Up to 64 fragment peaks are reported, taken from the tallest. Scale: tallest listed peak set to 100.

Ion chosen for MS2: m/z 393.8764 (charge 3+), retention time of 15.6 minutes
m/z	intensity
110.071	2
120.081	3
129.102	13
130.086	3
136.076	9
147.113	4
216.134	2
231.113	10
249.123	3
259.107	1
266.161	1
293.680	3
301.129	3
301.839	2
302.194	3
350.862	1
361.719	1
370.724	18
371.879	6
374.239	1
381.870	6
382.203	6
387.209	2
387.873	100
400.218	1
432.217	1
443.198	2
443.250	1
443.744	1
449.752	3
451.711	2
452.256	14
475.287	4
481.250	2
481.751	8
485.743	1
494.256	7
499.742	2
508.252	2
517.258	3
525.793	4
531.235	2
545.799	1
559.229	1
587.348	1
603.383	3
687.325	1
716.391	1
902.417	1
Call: EFYHKTNIK
Assignment confidence: 99%
Runners-up: n/a
Formula: C55H82N14O15
Monoisotopic mass: 1178.6084 Da
Precursor error: -0.9 ppm
Intensity explained: 78%
Backbone bonds with an ion: 7 of 8
Residues whose order the peaks leave open: N7-I8
Explained peaks:
y1: 147.113
y3: 374.239
y4: 475.287
y5: 603.383
y5^2: 302.194
y6^2: 370.724
y7^2: 452.256
y7^3: 301.839
y8^2: 525.793
y8^3: 350.862
b8^2: 517.258
y1-18: 129.102
y1-17: 130.086
y5-17^2: 293.680
y6-18^2: 361.719
y7-18^2: 443.250
y7-17^2: 443.744
b2-18: 259.107
b4-18: 559.229
b5-18: 687.325
b7-18: 902.417
b7-18^2: 451.711
b8-18^2: 508.252
a2: 249.123
precursor-18^3: 387.873
HK internal: 266.161
YH internal: 301.129
HKTN internal: 481.250
imm H: 110.071
imm F: 120.081
imm Y: 136.076

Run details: Fragmentation method: HCD. No biological sample was used; the peptides were synthesised.